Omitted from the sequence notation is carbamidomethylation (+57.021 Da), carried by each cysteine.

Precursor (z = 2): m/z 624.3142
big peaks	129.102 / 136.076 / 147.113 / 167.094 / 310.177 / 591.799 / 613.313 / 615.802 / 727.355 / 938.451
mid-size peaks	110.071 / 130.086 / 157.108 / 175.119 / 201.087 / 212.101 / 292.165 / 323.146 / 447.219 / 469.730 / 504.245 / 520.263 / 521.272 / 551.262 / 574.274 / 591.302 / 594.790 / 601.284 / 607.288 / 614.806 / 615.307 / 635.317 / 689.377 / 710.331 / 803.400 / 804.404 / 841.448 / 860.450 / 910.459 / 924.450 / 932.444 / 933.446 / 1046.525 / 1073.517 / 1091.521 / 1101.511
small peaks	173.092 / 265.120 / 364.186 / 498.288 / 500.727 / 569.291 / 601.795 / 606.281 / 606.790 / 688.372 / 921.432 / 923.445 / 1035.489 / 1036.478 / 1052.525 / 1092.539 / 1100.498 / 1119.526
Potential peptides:
1) RPMIDNPNYK - high, 99%
Modifications: none; Chemical formula: C54H86N16O16S; Theoretical neutral mass: 1246.6128 Da; Cleavages seen: 6 of 9; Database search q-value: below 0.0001; Precursor neutral mass: 1246.614 Da; Stretches of unproven order: P2-I4, P7-N8
Interpreted peaks: b6 727.355 | b8 938.451 | imm Y 136.076 | precursor-NH3++ 615.802 | b5 613.313 | y1 147.113 | y1-H2O 129.102 | y2 310.177 | precursor-H2O++ 615.307 | b9 1101.511 | y1-NH3 130.086 | y5 635.317 | y4 521.272 | y9-H2O 1073.517 | int NP 212.101 | y4-NH3 504.245 | b6-NH3 710.331 | y9 1091.521 | a8 910.459 | b9++ 551.262 | b8++ 469.730 | y2-H2O 292.165 | b8-NH3 921.432 | b4 498.288 | b6++ 364.186

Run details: Derived from Scophthalmus maximus. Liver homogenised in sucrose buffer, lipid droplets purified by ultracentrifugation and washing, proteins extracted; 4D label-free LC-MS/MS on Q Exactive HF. Conditions of this sample: material: liver lipid droplets; time: 48 hours post-injection; treatment: PBS injection (control). Protease used: trypsin. These are HCD spectra acquired on Q Exactive HF.